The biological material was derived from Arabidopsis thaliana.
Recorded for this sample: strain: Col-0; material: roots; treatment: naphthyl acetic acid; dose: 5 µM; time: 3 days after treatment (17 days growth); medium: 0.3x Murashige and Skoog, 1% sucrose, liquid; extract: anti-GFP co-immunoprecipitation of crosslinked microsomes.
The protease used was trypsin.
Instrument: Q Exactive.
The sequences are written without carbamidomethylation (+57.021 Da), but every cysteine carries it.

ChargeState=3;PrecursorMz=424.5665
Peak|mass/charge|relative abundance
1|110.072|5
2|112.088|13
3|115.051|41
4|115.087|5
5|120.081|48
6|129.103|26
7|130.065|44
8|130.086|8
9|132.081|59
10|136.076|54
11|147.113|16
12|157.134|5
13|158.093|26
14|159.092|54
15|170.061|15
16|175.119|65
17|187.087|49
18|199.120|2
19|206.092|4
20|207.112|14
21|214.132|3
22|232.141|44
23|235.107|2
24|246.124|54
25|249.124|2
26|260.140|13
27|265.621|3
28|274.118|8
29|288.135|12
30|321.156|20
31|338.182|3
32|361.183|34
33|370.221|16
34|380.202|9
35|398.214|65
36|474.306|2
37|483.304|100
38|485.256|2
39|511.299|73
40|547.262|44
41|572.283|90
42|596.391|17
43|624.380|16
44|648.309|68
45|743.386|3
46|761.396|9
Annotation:
y1 +R	175.119
y2 +G	232.141
y3 +E	361.183
y4 +W	547.262
y5 +T	648.309
y6 +L	761.396
b2 +RG	214.132
b4 +PS	398.214
b5 +I	511.299
b6 +L	624.380
y1-NH3	158.093
y4-NH3++	265.621
y6-H2O	743.386
b4-H2O	380.202
a4	370.221
a5	483.304
a6	596.391
int(TW-CO)	260.140
int(TW)	288.135
immonium R-NH3	112.088
immonium W	159.092
Rank 1: RGPSILTWEGR
Est. probability: 99%
Mods: none
Elemental formula: C56H90N18O16
Theoretical neutral mass: 1270.6782 Da
Precursor mass error: -0.4 ppm
Explained intensity: 54%
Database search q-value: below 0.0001
Residues the ladder does not order: R1-G2, P3-S4